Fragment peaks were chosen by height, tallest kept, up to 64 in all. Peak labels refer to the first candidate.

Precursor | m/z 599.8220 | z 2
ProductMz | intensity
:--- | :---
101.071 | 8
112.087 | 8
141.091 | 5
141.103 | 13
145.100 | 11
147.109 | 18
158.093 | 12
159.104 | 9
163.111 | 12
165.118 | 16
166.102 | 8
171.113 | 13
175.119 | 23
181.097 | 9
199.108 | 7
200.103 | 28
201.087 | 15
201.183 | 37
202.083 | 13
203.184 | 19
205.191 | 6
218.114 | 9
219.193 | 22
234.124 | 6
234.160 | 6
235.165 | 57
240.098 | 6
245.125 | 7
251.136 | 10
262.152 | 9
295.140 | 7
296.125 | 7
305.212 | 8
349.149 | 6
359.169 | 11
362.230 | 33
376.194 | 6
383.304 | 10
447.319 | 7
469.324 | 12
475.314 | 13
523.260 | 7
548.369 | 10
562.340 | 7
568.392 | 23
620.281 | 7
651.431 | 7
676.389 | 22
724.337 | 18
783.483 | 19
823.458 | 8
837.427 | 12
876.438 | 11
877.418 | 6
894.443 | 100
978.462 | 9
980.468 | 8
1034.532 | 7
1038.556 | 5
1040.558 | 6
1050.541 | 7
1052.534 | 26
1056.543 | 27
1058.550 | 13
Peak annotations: 112.087: imm R-NH3; 158.093: y1-NH3; 175.119: y1; 245.125: y2-NH3; 262.152: y2; 305.212: cleaved tag; 349.149: internal SNF; 359.169: y3-NH3; 362.230: b1; 376.194: y3; 447.319: a2; 475.314: b2; 523.260: y4; 562.340: b3; 620.281: y5-NH3; 676.389: b4; 724.337: y6; 823.458: b5; 837.427: y7
Hits: {"(+304.21)-GLSNFNSR": "99%"}
Modifications: an iTRAQ 8-plex tag on the N-terminus; Monoisotopic mass: 1197.6409 Da; Intensity explained: 25%; Residues the ladder does not order: none

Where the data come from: Sample origin: Capra hircus. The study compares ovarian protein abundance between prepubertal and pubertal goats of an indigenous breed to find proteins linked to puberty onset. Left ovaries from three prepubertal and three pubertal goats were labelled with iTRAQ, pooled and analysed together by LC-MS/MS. Experimental condition: strain: Anhui white goat; material: ovary; itraq mix: prepubertal and pubertal ovaries. The enzyme used for digestion was trypsin. Instrument: Q Exactive HF.